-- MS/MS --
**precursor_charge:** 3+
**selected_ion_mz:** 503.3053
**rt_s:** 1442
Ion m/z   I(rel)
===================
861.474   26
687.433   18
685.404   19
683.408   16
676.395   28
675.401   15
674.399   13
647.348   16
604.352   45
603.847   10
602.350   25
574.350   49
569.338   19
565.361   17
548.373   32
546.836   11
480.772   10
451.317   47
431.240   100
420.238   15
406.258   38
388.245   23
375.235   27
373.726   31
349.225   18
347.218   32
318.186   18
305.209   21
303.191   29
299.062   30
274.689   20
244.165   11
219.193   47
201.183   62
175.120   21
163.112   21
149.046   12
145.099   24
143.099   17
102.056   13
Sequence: [iTRAQ8plex]-GRLDDVPK[iTRAQ8plex]
Estimated probability: 95%
Modifications: an iTRAQ 8-plex tag on the N-terminus and an iTRAQ 8-plex tag on K8
Calculated mass: 1506.8980 Da
Precursor mass error: -2.6 ppm
Explained intensity: 25%
Cleavages seen: 4 of 7
Species: Penaeus vannamei
Measured neutral mass: 1506.894 Da
Order taken from the database: G1-D4
Ion assignments: y2++ at 274.69 | b4++ at 373.73 | b5++ at 431.24 | y1+ at 451.32 | b6++ at 480.77 | y2+ at 548.37 | b5+ at 861.47

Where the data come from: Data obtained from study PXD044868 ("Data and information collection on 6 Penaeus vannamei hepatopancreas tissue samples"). The sample under study is from Penaeus vannamei. The digest was prepared with trypsin. The mass spectrometer was Q Exactive HF.